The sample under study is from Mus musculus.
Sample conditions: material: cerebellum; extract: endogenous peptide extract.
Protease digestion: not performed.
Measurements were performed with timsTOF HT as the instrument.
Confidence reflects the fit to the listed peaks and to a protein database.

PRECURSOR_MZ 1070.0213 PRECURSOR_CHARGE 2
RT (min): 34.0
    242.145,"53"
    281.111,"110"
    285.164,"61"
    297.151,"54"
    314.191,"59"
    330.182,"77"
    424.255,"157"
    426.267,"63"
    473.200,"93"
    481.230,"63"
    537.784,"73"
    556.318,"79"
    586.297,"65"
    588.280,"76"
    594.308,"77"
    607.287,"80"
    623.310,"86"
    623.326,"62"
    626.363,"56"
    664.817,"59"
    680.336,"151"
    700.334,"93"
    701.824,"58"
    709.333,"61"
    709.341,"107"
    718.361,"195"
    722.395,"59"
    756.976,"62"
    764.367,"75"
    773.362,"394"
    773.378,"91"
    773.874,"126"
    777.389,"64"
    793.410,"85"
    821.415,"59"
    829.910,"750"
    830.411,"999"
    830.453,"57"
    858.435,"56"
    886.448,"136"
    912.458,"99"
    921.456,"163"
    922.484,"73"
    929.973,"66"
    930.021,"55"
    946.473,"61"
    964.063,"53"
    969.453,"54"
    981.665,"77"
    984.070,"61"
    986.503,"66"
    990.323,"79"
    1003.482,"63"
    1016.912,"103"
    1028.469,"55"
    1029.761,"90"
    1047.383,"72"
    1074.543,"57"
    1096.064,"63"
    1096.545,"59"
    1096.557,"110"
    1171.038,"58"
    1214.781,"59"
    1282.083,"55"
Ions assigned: y2 (281.111) | y4 (481.230) | y5 (594.308) | y7 (793.410) | b3 (297.151) | b6 (623.310) | b7 (680.336) | b8 (777.389)
Suggested sequence: QPAPTQGPPAQGSEAQLISFD - probable, 85%
Elemental formula: C93H143N25O33
Bonds covered: 8 of 20
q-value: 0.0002
Order taken from the database: Q1-A3, P4-Q6, P9-E14, A15-Q16, I18-S19, F20-D21